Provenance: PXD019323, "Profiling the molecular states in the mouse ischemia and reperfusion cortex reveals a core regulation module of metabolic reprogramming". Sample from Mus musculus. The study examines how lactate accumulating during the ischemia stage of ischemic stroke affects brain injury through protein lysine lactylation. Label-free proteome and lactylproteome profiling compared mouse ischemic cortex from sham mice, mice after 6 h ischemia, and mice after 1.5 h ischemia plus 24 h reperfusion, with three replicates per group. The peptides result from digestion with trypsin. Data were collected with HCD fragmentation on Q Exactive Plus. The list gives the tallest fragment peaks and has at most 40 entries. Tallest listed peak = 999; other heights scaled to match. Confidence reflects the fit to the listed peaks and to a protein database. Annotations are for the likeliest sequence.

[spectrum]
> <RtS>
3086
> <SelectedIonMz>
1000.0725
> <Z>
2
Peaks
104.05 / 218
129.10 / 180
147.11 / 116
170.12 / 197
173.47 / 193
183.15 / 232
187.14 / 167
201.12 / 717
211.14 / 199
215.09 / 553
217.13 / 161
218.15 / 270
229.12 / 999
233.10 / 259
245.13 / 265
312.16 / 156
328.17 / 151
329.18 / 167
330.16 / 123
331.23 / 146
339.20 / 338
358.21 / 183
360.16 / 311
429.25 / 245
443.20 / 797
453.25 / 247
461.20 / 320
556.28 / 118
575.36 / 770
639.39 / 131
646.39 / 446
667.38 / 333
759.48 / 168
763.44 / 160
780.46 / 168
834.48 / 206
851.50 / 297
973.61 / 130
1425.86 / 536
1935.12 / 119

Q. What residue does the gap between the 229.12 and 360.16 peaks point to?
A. With a residue mass of 131.04, methionine (M) matches the gap of 131.04.

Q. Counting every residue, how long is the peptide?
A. 17 amino acid residues.

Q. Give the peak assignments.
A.
* 147.11 = y1 +K
* 218.15 = y2 +A
* 331.23 = y3 +I
* 575.36 = y5 +PF
* 646.39 = y6 +A
* 759.48 = y7 +L
* 973.61 = y8 +K[+86.0368]
* 1425.86 = y12
* 229.12 = b2 +DL
* 360.16 = b3 +M
* 461.20 = b4 +T
* 129.10 = y1-H2O
* 443.20 = b4-H2O
* 556.28 = b5-H2O
* 201.12 = a2
* 183.15 = int(LP-CO)
* 211.14 = int(LP)
* 215.09 = int(MT-H2O)
* 233.10 = int(MT)
* 245.13 = int(LM)
* 329.18 = int(NK[+86.0368])
* 339.20 = int(PIQ)
* 358.21 = int(PFI)
* 429.25 = int(LAPF)
* 453.25 = int(PIQN)
* 667.38 = int(PIQNK[+86.0368])
* 780.46 = int(PIQNK[+86.0368]L)
* 104.05 = immonium M

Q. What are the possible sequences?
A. DLMTLPIQNK[+86.0368]LAPFIAK
Estimated confidence: fairly confident, 90%
Next best: none close

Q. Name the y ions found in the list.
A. y1, y2, y3, y5, y6, y7, y8 and y12.